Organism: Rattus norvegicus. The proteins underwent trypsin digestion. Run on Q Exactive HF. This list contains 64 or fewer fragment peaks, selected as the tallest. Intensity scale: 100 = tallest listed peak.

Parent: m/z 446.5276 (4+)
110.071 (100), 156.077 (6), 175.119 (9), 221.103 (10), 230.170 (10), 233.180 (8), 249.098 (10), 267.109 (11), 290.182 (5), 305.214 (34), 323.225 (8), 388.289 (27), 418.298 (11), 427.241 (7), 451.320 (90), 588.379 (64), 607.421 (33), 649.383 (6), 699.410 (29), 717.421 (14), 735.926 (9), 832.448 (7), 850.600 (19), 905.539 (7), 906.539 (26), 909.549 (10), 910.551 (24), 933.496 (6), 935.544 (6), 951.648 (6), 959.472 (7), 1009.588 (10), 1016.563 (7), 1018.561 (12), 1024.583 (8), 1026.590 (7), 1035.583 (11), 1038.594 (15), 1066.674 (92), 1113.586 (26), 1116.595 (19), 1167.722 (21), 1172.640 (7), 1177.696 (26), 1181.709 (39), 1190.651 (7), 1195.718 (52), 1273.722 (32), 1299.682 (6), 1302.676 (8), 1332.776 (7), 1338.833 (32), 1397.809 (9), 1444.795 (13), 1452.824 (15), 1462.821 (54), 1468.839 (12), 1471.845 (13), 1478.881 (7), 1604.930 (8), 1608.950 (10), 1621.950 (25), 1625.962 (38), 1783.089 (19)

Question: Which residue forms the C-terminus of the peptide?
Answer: Residue: lysine (K).

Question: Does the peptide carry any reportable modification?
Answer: Yes, modified as follows: a TMTpro tag on the N-terminus, a TMTpro tag on K2 and a TMTpro tag on K7.

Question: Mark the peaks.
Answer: y1 451.320; y2 588.379; y3 717.421; y4 832.448; y5 933.496; b1 418.298; b2 850.600; b3 951.648; b4 1066.674; b5 1195.718; b6 1332.776; y3-H2O 699.410; b5-H2O 1177.696; a5 1167.722; parent 1783.089; EH-H2O internal 249.098; EH internal 267.109; K(tmtpro)TD internal 649.383; imm. H 110.071; tag ion 305.214

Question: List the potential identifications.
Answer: (tmtpro)-LK(tmtpro)TDEHK(tmtpro) (0.99)

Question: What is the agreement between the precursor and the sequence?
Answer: The expected m/z is 446.5278, making the error -0.5 ppm.

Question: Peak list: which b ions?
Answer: b1, b2, b3, b4, b5 and b6.